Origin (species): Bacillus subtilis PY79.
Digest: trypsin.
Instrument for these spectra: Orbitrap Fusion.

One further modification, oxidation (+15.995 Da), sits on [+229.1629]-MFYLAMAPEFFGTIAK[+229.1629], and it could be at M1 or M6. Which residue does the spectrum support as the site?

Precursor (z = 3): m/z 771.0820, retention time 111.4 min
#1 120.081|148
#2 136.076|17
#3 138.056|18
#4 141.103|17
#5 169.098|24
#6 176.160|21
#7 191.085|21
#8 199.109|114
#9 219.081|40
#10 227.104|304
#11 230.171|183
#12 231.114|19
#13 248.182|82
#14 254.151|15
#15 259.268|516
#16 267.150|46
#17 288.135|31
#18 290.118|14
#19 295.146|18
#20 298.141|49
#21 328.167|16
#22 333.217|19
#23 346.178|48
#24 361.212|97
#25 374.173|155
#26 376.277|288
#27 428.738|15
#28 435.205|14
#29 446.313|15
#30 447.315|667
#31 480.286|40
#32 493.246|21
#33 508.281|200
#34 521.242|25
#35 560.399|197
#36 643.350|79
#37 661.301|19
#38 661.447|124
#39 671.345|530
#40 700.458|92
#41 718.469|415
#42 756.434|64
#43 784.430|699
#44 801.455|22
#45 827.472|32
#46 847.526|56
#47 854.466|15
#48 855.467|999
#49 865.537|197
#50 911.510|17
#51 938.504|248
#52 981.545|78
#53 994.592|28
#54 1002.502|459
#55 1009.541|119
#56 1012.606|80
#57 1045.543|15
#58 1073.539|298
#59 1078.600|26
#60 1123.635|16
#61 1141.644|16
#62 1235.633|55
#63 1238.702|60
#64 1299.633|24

Checked against b3 at 671.345, b4 at 784.430 and b5 at 855.467: M6 fits, no fit for M1. Result: site M6, [+229.1629]-MFYLAM[+15.9949]APEFFGTIAK[+229.1629].

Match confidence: firm
Fragment annotation: 120.08 -> Imm-F; 136.08 -> Imm-Y; 141.10 -> internal-AP-CO; 169.10 -> internal-AP; 191.09 -> internal-AM[+15.9949]-CO; 199.11 -> internal-PE-CO; 219.08 -> internal-AM[+15.9949]; 227.10 -> internal-PE; 230.17 -> tag ion; 267.15 -> internal-FF-CO; 290.12 -> internal-AM[+15.9949]A; 295.15 -> internal-FF; 298.14 -> internal-APE; 333.22 -> a1; 361.21 -> b1; 374.17 -> internal-PEF; 376.28 -> y1; 447.32 -> y2; 480.29 -> a2; 508.28 -> b2; 521.24 -> internal-PEFF; 560.40 -> y3; 643.35 -> a3; 661.45 -> y4; 671.35 -> b3; 700.46 -> y5-H2O; 718.47 -> y5; 756.43 -> a4; 784.43 -> b4; 827.47 -> a5; 847.53 -> y6-H2O; 855.47 -> b5; 865.54 -> y6; 938.50 -> b6-CH4SO; 994.59 -> y7-H2O; 1002.50 -> b6; 1009.54 -> b7-CH4SO; 1012.61 -> y7; 1045.54 -> a7; 1073.54 -> b7; 1123.64 -> y8-H2O; 1141.64 -> y8; 1235.63 -> b9-CH4SO; 1238.70 -> y9; 1299.63 -> b9